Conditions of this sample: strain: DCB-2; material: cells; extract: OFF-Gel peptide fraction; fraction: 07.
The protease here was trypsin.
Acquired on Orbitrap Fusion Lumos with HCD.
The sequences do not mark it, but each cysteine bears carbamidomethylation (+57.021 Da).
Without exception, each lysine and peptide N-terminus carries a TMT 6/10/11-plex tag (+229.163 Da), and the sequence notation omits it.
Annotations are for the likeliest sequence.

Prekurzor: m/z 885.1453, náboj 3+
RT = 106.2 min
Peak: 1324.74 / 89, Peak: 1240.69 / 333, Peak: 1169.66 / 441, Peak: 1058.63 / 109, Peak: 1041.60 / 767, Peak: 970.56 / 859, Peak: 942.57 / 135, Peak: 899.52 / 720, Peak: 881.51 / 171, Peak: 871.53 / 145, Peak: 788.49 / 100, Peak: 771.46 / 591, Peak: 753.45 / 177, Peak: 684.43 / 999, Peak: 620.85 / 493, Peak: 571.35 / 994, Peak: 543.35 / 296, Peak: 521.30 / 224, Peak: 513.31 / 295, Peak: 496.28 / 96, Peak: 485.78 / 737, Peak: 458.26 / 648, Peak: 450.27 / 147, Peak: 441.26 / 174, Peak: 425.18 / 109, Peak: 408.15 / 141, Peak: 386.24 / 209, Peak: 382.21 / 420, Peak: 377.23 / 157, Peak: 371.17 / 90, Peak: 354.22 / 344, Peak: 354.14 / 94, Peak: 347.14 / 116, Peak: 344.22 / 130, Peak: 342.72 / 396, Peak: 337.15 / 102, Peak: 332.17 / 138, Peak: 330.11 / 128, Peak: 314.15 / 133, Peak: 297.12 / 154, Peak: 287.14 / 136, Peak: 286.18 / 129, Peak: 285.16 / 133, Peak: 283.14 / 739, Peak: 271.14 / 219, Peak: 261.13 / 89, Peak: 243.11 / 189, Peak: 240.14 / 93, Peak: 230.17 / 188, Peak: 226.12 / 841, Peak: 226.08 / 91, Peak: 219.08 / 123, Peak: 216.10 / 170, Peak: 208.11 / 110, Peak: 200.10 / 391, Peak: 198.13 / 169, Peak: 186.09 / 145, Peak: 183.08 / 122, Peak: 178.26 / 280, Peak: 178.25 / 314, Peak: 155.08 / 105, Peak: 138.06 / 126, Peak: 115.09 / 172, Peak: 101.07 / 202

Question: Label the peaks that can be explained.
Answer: 513.31: y5; 344.22: b1; 458.26: b2; 571.35: b3; 684.43: b4; 771.46: b5; 899.52: b6; 970.56: b7; 1041.60: b8; 1169.66: b9; 1240.69: b10; 496.28: y5-NH3; 753.45: b5-H2O; 881.51: b6-H2O; 543.35: a3; 871.53: a6; 942.57: a7; 186.09: internal AN; 198.13: internal QP-CO; 200.10: internal QA; 216.10: internal SQ; 219.08: internal AM(ox); 226.12: internal QP; 243.11: internal NQ; 261.13: internal M(ox)L; 271.14: internal QAA; 283.14: internal PQG; 285.16: internal QGV; 287.14: internal SQA; 314.15: internal QAN; 332.17: internal AM(ox)L; 347.14: internal QAM(ox); 371.17: internal NQQ; 382.21: internal PQGV; 101.07: imm(Q); 230.17: tag ion

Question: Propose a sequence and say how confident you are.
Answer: NNILSQAAQAM(ox)LAQANQQPQGVL
Confidence: 0.99

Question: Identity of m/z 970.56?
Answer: mz=970.56; ion=b7; description=the first 7 residues (NNILSQA), charge 1+